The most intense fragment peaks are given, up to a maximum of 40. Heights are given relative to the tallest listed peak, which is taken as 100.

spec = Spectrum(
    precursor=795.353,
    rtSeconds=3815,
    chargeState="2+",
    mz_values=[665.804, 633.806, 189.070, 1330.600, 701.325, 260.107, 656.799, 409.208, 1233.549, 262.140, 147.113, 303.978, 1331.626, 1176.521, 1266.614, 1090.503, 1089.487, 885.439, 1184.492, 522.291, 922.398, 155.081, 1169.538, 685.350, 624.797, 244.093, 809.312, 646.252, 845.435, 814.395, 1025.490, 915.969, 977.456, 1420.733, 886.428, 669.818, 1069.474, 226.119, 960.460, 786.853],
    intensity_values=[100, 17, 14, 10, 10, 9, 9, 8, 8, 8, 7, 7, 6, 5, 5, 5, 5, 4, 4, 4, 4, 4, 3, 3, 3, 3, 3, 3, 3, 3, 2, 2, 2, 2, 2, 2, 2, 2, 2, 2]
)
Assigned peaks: y1 = 147.11, int. PG = 155.08, b2 = 189.07, int. GAP = 226.12, b3 = 260.11, y2 = 262.14, y3 = 409.21, y4 = 522.29, y12-CH4SO^2 = 633.81, y12-H2O^2 = 656.80, y12^2 = 665.80, y5 = 685.35, y13^2 = 701.33, y6 = 814.40, y7 = 885.44, y9-CH4SO = 1025.49, y9 = 1089.49, y10 = 1176.52, y11 = 1233.55, y12 = 1330.60
Possible peptides:
- MGAPGSGM[Oxidation]AEYLFDK: high
Chemical formula: C69H104N16O23S2
Calculated monoisotopic mass: 1588.6902 Da
Share of listed intensity explained: 78%
Precursor neutral mass: 1588.691 Da
Residues whose order the peaks leave open: M1-G2, G7-M8

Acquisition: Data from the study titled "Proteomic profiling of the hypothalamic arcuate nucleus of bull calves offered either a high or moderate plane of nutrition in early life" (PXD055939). The sample was prepared from Bos taurus. The sample: material: hypothalamic arcuate nucleus. Proteolysis was carried out with trypsin. Instrument = Q Exactive HF; fragmentation = HCD.